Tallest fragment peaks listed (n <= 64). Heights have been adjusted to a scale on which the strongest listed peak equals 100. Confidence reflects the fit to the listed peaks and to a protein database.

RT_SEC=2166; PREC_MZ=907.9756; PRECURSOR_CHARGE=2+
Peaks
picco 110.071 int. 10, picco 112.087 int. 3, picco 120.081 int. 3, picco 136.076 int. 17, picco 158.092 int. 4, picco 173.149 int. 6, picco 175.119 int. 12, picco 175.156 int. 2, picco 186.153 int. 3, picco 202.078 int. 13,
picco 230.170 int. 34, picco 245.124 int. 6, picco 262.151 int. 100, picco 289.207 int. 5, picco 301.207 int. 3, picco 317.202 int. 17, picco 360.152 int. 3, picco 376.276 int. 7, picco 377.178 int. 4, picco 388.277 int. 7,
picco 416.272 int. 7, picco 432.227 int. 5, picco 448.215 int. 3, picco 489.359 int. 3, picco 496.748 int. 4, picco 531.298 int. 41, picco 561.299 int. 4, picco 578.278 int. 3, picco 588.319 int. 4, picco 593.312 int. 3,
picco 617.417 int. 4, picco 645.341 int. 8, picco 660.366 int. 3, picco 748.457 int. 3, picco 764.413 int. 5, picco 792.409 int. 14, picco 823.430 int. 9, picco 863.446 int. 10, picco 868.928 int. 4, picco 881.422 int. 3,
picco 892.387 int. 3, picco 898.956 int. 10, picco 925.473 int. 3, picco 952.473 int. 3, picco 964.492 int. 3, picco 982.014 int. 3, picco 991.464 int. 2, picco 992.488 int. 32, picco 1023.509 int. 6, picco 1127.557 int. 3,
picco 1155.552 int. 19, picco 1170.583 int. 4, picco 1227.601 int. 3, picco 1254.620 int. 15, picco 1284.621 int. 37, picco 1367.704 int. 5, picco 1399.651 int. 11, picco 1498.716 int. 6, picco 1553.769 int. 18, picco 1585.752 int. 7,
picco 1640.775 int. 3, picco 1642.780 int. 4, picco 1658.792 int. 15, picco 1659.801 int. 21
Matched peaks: 136.076 [immonium Y] | 230.170 [cleaved tag] | 301.207 [b1] | 376.276 [y1] | 489.359 [y2] | 593.312 [b3] | 617.417 [y4] | 748.457 [y5] | 881.422 [b6]
First choice: (+229.16)-AYESNSWMGALK(+229.16)
Probability: 0.90
Modifications: a TMT 6/10/11-plex tag on the N-terminus and a TMT 6/10/11-plex tag on K12; Calculated mass: 1813.9439 Da; Share of listed intensity explained: 12%; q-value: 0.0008; Source protein: T9SS type A sorting domain-containing protein (EU348_21700, A0A411DTB4); Observed mass: 1813.937 Da; Stretches of unproven order: Y2-E3, S4-S6, G9-A10

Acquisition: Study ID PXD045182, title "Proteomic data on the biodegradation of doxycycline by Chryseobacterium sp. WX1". The sample analysed here came from Chryseobacterium sp. P567. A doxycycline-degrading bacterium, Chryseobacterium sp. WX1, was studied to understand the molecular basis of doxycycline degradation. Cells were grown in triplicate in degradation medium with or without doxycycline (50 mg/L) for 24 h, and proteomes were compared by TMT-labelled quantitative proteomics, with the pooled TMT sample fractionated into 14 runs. Sample details: strain: WX1; material: cells; time: 24 h; medium: doxycycline degradation medium. Enzymatic digestion was performed using trypsin. Acquisition details: instrument Orbitrap Exploris 480, fragmentation HCD.